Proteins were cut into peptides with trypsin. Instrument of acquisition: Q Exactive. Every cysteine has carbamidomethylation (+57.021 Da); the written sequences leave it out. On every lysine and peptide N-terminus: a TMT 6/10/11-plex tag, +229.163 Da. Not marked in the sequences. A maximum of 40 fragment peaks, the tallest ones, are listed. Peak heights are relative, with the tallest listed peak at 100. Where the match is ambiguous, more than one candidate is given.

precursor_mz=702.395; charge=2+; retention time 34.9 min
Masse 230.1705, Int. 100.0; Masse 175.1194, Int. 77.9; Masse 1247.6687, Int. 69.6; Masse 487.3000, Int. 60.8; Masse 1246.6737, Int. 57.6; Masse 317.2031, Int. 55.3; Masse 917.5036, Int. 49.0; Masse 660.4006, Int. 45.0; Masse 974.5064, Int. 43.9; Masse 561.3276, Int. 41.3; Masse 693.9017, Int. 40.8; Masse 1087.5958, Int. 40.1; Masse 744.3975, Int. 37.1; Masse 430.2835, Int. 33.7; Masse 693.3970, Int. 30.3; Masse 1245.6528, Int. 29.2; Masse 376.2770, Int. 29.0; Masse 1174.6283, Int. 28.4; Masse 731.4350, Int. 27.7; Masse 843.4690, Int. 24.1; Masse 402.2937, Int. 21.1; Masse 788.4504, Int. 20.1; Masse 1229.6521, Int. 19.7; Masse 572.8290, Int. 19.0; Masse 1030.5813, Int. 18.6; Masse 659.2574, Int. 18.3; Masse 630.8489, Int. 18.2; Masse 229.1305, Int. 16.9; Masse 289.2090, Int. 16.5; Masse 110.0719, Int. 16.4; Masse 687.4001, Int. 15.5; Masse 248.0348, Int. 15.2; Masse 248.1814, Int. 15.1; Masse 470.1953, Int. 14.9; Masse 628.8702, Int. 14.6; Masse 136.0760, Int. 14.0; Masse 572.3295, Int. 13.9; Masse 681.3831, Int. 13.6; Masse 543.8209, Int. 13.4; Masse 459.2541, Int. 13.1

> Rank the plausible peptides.
SIMVAGELGAAR (confidence 99%)

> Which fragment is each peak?
y1	175.1194
y5	487.3000
y8	744.3975
y9	843.4690
y10	974.5064
b1	317.2031
b2	430.2835
b3	561.3276
b4	660.4006
b5	731.4350
b6	788.4504
b7	917.5036
b8	1030.5813
b9	1087.5958
b11	1229.6521
y2-NH3	229.1305
a1	289.2090
a2	402.2937
prec-H2O++	693.3970
intact tag	230.1705
prec-H2O++ M+1	693.9017

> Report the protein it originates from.
Host cell factor 1 (Hcfc1, Q61191), residues 1249 to 1260.